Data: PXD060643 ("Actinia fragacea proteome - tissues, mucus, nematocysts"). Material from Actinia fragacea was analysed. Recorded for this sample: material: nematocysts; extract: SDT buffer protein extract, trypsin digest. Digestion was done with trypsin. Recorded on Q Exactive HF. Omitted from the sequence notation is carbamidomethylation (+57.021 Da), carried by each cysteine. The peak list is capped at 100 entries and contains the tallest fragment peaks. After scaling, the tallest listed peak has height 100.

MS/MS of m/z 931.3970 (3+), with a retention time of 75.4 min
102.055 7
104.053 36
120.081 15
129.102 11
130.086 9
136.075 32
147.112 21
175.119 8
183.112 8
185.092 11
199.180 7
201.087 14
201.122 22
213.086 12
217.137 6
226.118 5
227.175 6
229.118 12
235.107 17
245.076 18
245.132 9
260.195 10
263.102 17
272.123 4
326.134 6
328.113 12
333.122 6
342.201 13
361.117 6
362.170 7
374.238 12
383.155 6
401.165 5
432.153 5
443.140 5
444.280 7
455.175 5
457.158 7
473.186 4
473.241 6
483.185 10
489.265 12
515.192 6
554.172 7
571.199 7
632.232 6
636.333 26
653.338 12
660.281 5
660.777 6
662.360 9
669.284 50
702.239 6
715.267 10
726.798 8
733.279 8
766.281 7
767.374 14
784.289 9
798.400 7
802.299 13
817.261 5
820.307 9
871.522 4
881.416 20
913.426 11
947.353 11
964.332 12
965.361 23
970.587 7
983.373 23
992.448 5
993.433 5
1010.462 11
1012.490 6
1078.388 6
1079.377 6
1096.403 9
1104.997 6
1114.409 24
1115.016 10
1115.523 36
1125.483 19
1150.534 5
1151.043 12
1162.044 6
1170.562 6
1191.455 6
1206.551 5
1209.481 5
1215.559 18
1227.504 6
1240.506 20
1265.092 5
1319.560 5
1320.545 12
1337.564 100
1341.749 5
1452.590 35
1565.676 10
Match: EAAECATSYMLLDPDDENMFDNLK 0.99
Modifications: only the fixed ones
Formula: C117H178N28O45S3
Calculated monoisotopic mass: 2791.1663 Da
Precursor mass error: +1.0 ppm
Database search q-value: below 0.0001
Protein match: procollagen-proline 3-dioxygenase (LOC116308765, A0A6P8J5V7)
Residues whose order the peaks leave open: E1-A2, C5-A6
Peak identities: 102.055 is a1, 104.053 is imm M, 120.081 is imm F, 129.102 is y1-H2O, 130.086 is y1-NH3, 136.075 is imm Y, 147.112 is y1, 185.092 is int. DP-CO, 199.180 is int. LL-CO, 201.087 is b2, 201.122 is int. LD-CO, 213.086 is int. DP, 217.137 is int. ML-CO, 227.175 is int. LL, 229.118 is int. LD, 235.107 is int. FD-CO, 245.076 is int. DE, 245.132 is int. ML, 260.195 is y2, 263.102 is int. FD, 272.123 is b3, 328.113 is int. DPD, 333.122 is int. CAT, 342.201 is int. LLD, 361.117 is int. AEC, 374.238 is y3, 383.155 is b4-H2O, 401.165 is b4, 432.153 is int. AAEC, 443.140 is int. DPDD, 457.158 is int. PDDE, 473.241 is int. MLLD, 489.265 is y4, 571.199 is int. PDDEN, 632.232 is b6, 636.333 is y5, 660.281 is y11-H2O(2+), 660.777 is y11-NH3(2+), 669.284 is y11(2+), 702.239 is int. PDDENM, 715.267 is b7-H2O, 726.798 is y12(2+), 733.279 is b7, 767.374 is y6, 802.299 is b8-H2O, 820.307 is b8, 881.416 is y7, 965.361 is b9-H2O, 983.373 is b9, 992.448 is y8-H2O, 993.433 is y8-NH3, 1010.462 is y8, 1096.403 is b10-H2O, 1114.409 is b10, 1125.483 is y9, 1209.481 is b11-H2O, 1227.504 is b11, 1240.506 is y10, 1319.560 is y11-H2O, 1320.545 is y11-NH3, 1337.564 is y11, 1452.590 is y12, 1565.676 is y13